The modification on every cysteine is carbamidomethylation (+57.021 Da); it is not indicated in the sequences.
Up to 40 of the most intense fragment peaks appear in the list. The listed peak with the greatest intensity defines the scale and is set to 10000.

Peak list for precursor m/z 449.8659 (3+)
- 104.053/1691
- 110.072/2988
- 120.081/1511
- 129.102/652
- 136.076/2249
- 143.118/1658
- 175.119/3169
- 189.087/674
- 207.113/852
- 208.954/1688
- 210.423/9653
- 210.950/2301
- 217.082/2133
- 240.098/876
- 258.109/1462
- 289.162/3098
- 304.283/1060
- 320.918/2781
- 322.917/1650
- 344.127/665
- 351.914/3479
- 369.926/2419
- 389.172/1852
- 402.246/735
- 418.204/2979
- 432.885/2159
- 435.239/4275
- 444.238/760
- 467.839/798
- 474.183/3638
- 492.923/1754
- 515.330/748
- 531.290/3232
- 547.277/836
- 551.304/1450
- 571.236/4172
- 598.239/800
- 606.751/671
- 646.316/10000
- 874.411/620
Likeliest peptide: SEEQPMDLENR (prob. 0.99)
Mods: none
Elemental formula: C53H86N16O23S
Monoisotopic mass: 1346.5772 Da
Precursor error: -1.0 ppm
Source protein: Remodeling and spacing factor 1 (RSF1, Q96T23)
Organism: Homo sapiens
Order taken from the database: S1-E2, E3-Q4
Fragment annotation:
- imm(M), 104.05
- y1+, 175.12
- a2+, 189.09
- b2+, 217.08
- y2+, 289.16
- internal-PMD, 344.13
- y3+, 418.20
- b4+, 474.18
- y4+, 531.29
- b5+, 571.24
- y5+, 646.32
- y7+, 874.41

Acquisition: The sample was taken from Homo sapiens. The sample: strain: U2OS; material: cells; method: Q Exactive HF. The digesting enzyme was trypsin. Acquired with HCD fragmentation.